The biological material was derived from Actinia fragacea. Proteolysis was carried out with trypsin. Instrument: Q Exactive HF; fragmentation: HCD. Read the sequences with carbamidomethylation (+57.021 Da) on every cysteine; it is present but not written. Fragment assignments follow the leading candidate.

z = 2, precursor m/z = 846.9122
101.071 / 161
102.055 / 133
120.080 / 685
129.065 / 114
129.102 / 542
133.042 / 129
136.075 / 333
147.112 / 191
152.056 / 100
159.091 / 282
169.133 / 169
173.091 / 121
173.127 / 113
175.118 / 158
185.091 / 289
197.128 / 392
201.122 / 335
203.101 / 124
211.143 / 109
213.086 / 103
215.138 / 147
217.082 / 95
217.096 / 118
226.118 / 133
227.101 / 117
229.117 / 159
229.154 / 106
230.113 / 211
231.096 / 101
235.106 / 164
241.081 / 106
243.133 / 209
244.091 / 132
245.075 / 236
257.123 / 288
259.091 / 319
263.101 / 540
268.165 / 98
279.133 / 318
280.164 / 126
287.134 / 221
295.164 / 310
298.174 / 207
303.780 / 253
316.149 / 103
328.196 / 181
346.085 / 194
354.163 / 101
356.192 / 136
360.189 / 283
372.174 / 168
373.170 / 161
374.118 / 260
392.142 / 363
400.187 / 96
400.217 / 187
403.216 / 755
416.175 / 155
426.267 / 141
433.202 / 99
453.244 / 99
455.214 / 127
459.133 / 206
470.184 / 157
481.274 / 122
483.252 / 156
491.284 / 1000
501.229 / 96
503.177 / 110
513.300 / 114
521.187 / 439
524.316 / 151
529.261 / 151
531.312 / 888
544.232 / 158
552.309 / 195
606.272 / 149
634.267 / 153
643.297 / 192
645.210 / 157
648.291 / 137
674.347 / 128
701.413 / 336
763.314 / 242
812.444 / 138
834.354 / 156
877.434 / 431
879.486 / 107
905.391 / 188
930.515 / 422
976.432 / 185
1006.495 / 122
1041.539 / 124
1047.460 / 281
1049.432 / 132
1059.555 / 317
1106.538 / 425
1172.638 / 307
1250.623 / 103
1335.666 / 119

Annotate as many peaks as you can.
immonium Q at 101.071, immonium E at 102.055, immonium F at 120.080, y2-H2O at 201.122, a2 at 235.106, b2 at 263.101, int. PSL-H2O at 280.164, int. TQG at 287.134, int. PSL at 298.174, int. EEL-H2O at 354.163, int. EEL at 372.174, int. DEE at 374.118, b3 at 392.142, int. TQGL at 400.217, y4 at 403.216, int. ETQG at 416.175, int. LKPS at 426.267, b4-H2O at 503.177, y5-H2O at 513.300, b4 at 521.187, y5 at 531.312, a5 at 606.272, b5 at 634.267, y7 at 701.413, b6 at 763.314, y8-NH3 at 812.444, y9 at 930.515, y10-H2O at 1041.539, b9 at 1049.432, y10 at 1059.555, y11 at 1172.638

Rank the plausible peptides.
FDEELETQGLKPSLS
Posterior probability: 0.90
Close rivals: none

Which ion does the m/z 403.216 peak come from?
m/z 403.216, ion y4, the last 4 residues (PSLS), charge 1+.

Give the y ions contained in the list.
y4, y5, y7, y9, y10 and y11.

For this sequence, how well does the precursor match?
That is an error of -9.2 ppm, since the calculated m/z is 846.9200.